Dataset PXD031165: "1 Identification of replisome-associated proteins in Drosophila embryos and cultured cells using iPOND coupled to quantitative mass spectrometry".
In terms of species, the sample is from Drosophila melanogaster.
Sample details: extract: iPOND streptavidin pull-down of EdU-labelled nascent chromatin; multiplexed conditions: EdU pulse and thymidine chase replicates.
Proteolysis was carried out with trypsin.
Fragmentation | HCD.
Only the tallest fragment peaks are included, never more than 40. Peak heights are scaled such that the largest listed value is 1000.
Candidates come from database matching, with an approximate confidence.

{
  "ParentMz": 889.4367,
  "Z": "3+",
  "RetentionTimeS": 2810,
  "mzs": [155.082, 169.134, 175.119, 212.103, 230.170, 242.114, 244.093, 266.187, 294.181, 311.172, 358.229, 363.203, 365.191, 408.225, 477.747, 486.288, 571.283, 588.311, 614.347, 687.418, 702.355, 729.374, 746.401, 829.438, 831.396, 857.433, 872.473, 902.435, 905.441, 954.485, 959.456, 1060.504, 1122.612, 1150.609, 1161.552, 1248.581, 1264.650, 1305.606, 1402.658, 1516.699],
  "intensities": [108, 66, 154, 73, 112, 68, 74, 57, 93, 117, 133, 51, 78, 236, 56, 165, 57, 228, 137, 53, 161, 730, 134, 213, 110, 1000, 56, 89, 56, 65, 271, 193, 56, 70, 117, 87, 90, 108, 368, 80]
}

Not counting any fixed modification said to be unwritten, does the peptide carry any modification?
Yes. On the peptide: a TMT 6/10/11-plex tag on the N-terminus.

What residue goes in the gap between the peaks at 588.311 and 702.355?
Peak-to-peak difference 114.044; matches asparagine (N), residue mass 114.043.

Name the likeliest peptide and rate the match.
(tmt)-QQQDQPPVNPGSTTGAENPTTNR
Est. probability: 99%

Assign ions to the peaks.
155.082 internal PG, 175.119 y1, 212.103 internal NP, 230.170 cleaved tag, 242.114 internal PGS, 244.093 internal QD, 294.181 internal PPV, 311.172 internal PVN, 358.229 b1, 408.225 internal PPVN, 486.288 b2, 571.283 y5-NH3, 588.311 y5, 614.347 b3, 702.355 y6, 729.374 b4, 829.438 a5, 831.396 y7, 857.433 b5, 902.435 y8, 905.441 y18(2+), 954.485 b6, 959.456 y9, 1060.504 y10, 1122.612 a8, 1150.609 b8, 1161.552 y11, 1248.581 y12, 1264.650 b9, 1305.606 y13, 1402.658 y14, 1516.699 y15

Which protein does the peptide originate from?
Protein purity of essence (poe, Q9VLT5), residues 3965 to 3987.